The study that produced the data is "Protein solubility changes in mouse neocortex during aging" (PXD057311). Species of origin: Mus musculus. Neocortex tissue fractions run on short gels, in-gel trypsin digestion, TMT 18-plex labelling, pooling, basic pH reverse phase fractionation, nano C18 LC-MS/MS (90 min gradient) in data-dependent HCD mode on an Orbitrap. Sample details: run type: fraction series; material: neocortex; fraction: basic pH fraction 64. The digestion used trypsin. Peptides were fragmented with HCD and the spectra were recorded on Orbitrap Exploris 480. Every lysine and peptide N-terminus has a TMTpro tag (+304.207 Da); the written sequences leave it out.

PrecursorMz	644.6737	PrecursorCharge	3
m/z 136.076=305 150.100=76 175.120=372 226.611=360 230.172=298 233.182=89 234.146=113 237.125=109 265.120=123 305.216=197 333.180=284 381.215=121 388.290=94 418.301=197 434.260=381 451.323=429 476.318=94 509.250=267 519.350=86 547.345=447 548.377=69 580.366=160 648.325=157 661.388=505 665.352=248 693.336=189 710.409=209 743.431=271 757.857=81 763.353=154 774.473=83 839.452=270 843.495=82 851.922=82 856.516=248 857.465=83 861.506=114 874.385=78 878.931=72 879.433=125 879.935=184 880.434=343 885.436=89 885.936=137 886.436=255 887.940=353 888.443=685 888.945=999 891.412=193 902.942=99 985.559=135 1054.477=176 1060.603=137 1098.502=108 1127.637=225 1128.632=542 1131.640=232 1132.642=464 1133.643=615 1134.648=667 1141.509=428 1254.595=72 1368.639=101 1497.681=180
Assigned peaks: 175.120 (y1 +R), 509.250 (y4 +GNY), 665.352 (y5 +R), 333.180 (y5^2), 693.336 (y11^2), 757.857 (y12^2 +E), 418.301 (b1 +I), 547.345 (b2 +E), 661.388 (b3 +N), 774.473 (b4 +I), 861.506 (b5 +S), 648.325 (y5-NH3), 763.353 (y6-NH3), 891.412 (y7-NH3), 1054.477 (y8-NH3), 1141.509 (y9-NH3), 1254.595 (y10-NH3), 1368.639 (y11-NH3), 1497.681 (y12-NH3), 843.495 (b5-H2O), 519.350 (a2), 136.076 (imm Y), 305.216 (whole tag)
Call: IENISYQDRGNYR [very high, 99%]
Elemental formula: C77[13C]7H131N23[15N]2O27 | Monoisotopic mass: 1930.9822 Da | Precursor error: +8.8 ppm | Share of listed intensity explained: 32% | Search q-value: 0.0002 | From protein: Neural cell adhesion molecule L1-like protein (Chl1, P70232) | Position in protein: 297-309 | Neutral mass: 1930.999 Da | Order not shown by the fragments: Y6-D8, G10-Y12